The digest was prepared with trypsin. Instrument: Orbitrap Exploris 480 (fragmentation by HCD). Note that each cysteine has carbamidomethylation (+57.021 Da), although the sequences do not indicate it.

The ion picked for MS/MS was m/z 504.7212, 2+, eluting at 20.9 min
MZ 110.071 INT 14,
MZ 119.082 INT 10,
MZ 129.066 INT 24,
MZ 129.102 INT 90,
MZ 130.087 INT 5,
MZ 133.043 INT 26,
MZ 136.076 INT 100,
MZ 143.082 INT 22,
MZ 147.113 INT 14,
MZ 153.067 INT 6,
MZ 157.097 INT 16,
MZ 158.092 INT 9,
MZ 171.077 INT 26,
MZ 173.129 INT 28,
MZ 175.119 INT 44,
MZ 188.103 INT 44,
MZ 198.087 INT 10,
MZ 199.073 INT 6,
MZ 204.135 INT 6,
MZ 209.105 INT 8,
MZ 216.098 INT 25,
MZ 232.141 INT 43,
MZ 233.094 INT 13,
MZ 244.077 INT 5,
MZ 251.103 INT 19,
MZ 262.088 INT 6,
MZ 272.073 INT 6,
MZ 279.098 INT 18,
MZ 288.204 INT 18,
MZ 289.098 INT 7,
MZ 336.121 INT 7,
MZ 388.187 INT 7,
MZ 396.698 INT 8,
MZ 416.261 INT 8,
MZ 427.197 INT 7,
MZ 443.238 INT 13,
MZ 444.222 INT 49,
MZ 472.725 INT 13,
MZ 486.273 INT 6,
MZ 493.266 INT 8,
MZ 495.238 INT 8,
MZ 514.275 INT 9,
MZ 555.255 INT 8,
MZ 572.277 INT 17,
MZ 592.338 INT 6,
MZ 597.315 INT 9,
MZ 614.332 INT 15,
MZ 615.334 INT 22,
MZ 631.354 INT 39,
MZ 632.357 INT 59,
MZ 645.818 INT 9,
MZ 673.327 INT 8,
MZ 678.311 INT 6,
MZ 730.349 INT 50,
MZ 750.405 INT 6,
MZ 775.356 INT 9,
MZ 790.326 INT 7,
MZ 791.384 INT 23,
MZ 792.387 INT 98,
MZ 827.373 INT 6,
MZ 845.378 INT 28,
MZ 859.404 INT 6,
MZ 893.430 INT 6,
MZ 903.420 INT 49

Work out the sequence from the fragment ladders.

Precursor m/z 504.7212, charge 2+, neutral mass 1007.428 Da.

y ions in order from the C-terminus, measured from water plus a proton (19.018):
y1 175.119: +156.101 = R
y2 232.141: +57.022 = G
y4 444.222: +212.081 = maybe D + P; order not shown
y5 572.277: +128.055 = Q
y6 673.327: +101.050 = T
y7 730.349: +57.022 = G
y8 845.378: +115.029 = D
Spacing between the final y ion and MH+: 163.06 = Y

Beginning at a proton (1.007), read the b ions from the N-terminus:
b2 279.098: +278.091 = maybe D + Y, or F + M, or M + M(+15.99); order not shown
b3 336.121: +57.023 = G

From these steps alone: YDGTQ{212.081}GR.

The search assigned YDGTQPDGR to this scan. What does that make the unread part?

- PD: calculated 212.080, observed 212.081
The peptide's calculated mass is 1007.431 Da.

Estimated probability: 0.99
Annotation: 136.076 [imm(Y)], 158.092 [y1-NH3+], 175.119 [y1+], 232.141 [y2+], 251.103 [a2+], 279.098 [b2+], 336.121 [b3+], 427.197 [y4-NH3+], 444.222 [y4+], 555.255 [y5-NH3+], 572.277 [y5+], 673.327 [y6+], 730.349 [y7+], 827.373 [y8-H2O+], 845.378 [y8+]